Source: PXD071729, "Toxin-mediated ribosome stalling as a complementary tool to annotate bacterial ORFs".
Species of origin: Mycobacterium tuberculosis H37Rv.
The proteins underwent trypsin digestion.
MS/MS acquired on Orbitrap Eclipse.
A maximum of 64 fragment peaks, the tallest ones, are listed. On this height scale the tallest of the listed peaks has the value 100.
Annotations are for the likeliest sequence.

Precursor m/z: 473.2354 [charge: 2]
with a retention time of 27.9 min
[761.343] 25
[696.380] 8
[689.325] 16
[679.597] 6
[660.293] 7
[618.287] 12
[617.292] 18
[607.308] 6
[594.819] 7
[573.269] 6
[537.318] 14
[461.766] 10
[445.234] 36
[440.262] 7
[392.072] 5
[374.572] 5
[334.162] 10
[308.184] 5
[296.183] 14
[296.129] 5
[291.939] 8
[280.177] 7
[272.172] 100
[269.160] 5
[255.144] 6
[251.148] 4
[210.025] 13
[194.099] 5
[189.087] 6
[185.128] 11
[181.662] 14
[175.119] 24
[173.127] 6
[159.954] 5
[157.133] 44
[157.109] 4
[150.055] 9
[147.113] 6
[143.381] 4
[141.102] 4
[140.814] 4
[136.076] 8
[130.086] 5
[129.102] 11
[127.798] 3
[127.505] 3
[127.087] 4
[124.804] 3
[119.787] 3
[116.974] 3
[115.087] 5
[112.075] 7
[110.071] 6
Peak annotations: 175.119 [y(1)] | 272.172 [y(2)] | 573.269 [y(5)] | 660.293 [y(6)] | 761.343 [y(7)] | 185.128 [b(2)] | 157.109 [y(1)-H2O] | 255.144 [y(2)-NH3] | 157.133 [a(2)]
First choice: AITSADDPR
Match confidence: 0.99
Precursor error: -0.1 ppm | Matched intensity: 39% | Bonds covered: 5 of 8 | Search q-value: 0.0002 | Source protein: Thiamine-phosphate synthase (thiE, P9WG75) | Protein positions: 200-208 | Protein's organism: Mycobacterium tuberculosis | Precursor neutral mass: 944.456 Da